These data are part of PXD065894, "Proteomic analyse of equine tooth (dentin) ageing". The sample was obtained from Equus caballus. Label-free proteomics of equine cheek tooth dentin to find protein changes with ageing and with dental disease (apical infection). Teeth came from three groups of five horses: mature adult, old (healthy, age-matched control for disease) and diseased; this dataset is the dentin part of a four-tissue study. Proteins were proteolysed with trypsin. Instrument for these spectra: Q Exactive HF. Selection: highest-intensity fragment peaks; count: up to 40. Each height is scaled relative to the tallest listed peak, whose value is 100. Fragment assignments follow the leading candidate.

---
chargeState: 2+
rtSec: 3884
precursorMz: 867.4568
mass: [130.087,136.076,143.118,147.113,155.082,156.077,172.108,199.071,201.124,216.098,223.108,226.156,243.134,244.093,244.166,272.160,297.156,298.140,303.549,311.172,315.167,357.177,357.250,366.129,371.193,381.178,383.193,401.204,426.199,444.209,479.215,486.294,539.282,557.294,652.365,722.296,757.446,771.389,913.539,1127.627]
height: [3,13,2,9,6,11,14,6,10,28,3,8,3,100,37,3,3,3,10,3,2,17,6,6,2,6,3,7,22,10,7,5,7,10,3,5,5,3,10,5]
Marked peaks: y1 +K 147.113, y2 +P 244.166, y3 +I 357.250, y4 +E 486.294, y7 +SAL 757.446, y9 +GV 913.539, y11 +DV 1127.627, b2 +[+57.0215]-AD 244.093, b3 +L 357.177, b4 +S 444.209, b6 +YD 722.296, y1-NH3 130.087, y2-H2O 226.156, b4-H2O 426.199, a2 216.098, LS internal 201.124, LE internal 243.134, SAL internal 272.160, GVSA internal 315.167, SYD internal 366.129, DVGV internal 371.193, SALE internal 401.204, DLSY internal 479.215, imm. Y 136.076
Best match: [+57.0215]-ADLSYDVGVSALEIPK (0.75)
Precursor neutral mass: 1732.899 Da